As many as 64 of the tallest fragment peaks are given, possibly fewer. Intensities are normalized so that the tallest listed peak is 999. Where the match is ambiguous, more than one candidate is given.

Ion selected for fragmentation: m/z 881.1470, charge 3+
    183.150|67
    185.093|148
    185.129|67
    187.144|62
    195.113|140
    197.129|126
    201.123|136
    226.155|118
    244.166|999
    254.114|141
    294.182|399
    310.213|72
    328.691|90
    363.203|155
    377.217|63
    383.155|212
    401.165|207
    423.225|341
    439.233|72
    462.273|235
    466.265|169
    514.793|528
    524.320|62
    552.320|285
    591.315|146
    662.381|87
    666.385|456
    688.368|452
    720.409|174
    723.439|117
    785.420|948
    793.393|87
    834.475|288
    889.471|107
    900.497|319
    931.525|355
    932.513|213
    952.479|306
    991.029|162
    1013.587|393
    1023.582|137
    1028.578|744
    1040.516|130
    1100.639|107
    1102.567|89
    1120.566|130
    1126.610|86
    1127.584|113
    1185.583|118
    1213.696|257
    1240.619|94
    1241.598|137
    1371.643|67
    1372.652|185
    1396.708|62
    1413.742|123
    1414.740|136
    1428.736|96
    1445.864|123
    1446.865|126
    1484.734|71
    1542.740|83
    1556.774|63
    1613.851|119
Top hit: SLPPVPAPPPFLPSSEPPPAPPLDPK
Posterior probability: 90%
Formula: C127H193N27O34
Calculated monoisotopic mass: 2640.4203 Da
Precursor mass error: -0.4 ppm
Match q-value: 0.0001
Source protein: NHS-like protein 1 (Nhsl1, Q8CAF4)
Neutral mass: 2640.419 Da
Labelled peaks: 244.166 y2, 666.385 y6, 834.475 y8, 931.525 y9, 466.265 y9^2, 1028.578 y10, 514.793 y10^2, 1428.736 y14, 201.123 b2, 662.381 b7, 1213.696 b12, 1613.851 b16, 226.155 y2-H2O, 377.217 b4-H2O, 294.182 internal PPV, 363.203 internal PAPP, 401.165 internal PSSE, 423.225 internal PPLD, 439.233 internal PPPF, 462.273 internal PPVPA, 552.320 internal PPPFL, 591.315 internal PAPPLD

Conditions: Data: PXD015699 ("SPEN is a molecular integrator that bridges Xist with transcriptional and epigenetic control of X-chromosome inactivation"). The sample is from Mus musculus. Sample conditions: material: nuclear extract; extract: GFP-trap immunoprecipitate. The proteins had been digested by trypsin. Data were collected with HCD fragmentation on Q Exactive HF-X.